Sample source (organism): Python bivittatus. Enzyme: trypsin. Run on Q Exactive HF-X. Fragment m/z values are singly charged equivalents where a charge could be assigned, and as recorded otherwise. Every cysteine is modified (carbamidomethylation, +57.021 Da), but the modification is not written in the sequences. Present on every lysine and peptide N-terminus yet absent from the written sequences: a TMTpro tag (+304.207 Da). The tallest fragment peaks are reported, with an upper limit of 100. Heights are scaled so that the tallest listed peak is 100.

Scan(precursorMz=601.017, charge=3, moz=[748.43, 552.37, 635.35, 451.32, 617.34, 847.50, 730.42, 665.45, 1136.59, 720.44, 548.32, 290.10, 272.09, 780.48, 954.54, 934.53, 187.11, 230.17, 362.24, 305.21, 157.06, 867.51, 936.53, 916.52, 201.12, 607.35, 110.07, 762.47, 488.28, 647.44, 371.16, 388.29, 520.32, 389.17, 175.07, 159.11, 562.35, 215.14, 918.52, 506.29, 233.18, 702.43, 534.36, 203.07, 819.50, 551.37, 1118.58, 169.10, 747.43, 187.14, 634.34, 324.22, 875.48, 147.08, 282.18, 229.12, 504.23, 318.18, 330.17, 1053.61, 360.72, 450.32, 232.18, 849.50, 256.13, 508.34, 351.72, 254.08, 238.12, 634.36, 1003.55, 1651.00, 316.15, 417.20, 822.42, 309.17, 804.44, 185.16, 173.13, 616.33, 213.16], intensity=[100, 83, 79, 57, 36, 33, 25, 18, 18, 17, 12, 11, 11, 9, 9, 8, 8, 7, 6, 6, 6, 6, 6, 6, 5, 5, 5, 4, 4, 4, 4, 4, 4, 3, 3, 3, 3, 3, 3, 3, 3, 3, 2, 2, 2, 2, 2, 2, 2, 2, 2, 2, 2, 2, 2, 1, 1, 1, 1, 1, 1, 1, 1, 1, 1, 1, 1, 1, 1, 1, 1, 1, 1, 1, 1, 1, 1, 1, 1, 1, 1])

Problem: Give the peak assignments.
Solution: 748.43 -> b4; 552.37 -> y2; 635.35 -> b3; 451.32 -> y1; 617.34 -> b3-H2O; 847.50 -> b5; 730.42 -> b4-H2O; 665.45 -> y3; 1136.59 -> b8; 720.44 -> a4; 548.32 -> b2; 290.10 -> int. SSD; 272.09 -> int. SSD-H2O; 780.48 -> y4; 954.54 -> y6; 934.53 -> b6; 187.11 -> int. VS; 362.24 -> b1; 305.21 -> cleaved tag; 157.06 -> int. SS-H2O; 867.51 -> y5; 936.53 -> y6-H2O; 916.52 -> b6-H2O; 201.12 -> int. SI; 607.35 -> a3; 762.47 -> y4-H2O; 647.44 -> y3-H2O; 520.32 -> a2; 389.17 -> int. VSSD; 175.07 -> int. SS; 159.11 -> int. VS-CO; 215.14 -> int. LT; 534.36 -> y2-H2O; 203.07 -> int. SD; 819.50 -> a5; 1118.58 -> b8-H2O; 169.10 -> int. VS-H2O; 187.14 -> int. LT-CO; 324.22 -> y3-H2O 2+; 147.08 -> int. SS-CO; 229.12 -> int. DL; 330.17 -> int. DLT; 1053.61 -> y7; 849.50 -> y5-H2O; 1003.55 -> b7-H2O; 316.15 -> int. SDL; 417.20 -> int. SDLT; 185.16 -> int. IV-CO; 173.13 -> int. SI-CO; 213.16 -> int. IV

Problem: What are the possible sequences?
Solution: GWSIVSSDLTK - secure, 99%

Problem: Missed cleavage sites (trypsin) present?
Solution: No site was missed.

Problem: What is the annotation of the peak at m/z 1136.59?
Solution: m/z 1136.59, ion b8, the first 8 residues (GWSIVSSD), charge 1+.

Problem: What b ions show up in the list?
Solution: b1, b2, b3, b4, b5, b6 and b8.

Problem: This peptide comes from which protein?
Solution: Titin (TTN, A0A9F5I8Y1), residues 17342 to 17352.